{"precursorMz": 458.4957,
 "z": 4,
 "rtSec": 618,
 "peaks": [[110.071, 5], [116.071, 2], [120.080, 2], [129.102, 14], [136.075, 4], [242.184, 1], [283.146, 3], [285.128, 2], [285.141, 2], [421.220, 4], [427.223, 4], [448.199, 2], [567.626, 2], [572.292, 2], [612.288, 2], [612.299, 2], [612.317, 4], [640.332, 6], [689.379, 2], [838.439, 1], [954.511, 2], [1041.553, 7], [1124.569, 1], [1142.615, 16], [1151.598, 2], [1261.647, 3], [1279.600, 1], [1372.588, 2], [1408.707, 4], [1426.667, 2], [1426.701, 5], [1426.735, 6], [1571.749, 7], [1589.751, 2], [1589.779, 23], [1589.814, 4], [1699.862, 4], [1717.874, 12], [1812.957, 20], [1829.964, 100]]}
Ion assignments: y1 (116.07), y6 (612.32), y9 (954.51), y10 (1041.55), y11 (1142.62), y12^2 (640.33), y12^3 (427.22), y13 (1426.74), y14 (1589.78), y15 (1717.87), b2 (242.18), b5 (689.38), y8-NH3 (838.44), y11-H2O (1124.57), y12-H2O (1261.65), y13-H2O (1408.71), y14-H2O (1571.75), y15-H2O (1699.86), internal YFH (448.20), H immonium (110.07), F immonium (120.08), Y immonium (136.08)
Assignment: LKYFHTSVSRPGRGEP
Confidence: 99%
Mods: none
Chemical formula: C82H127N25O23
Calculated monoisotopic mass: 1829.9537 Da
Source protein: HLA class I histocompatibility antigen, alpha chain E (HLA-E, P13747)
Position in protein: 26-41
Taxon: Homo sapiens

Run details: Organism(s): Homo sapiens. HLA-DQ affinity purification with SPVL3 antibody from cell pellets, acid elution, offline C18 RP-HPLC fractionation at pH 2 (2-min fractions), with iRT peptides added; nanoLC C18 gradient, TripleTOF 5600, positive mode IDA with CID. The sample: run type: fraction series; strain: IHW09052; material: HLA-homozygous B lymphoblastoid cells; medium: RPMI with 15% fetal bovine serum and sodium pyruvate; extract: HLA-DQ-bound peptides (SPVL3 antibody affinity eluate); fraction: RP-HPLC fraction 18. Take into account that no protease digestion was applied to these peptides. What were the spectra measured on? TripleTOF 5600.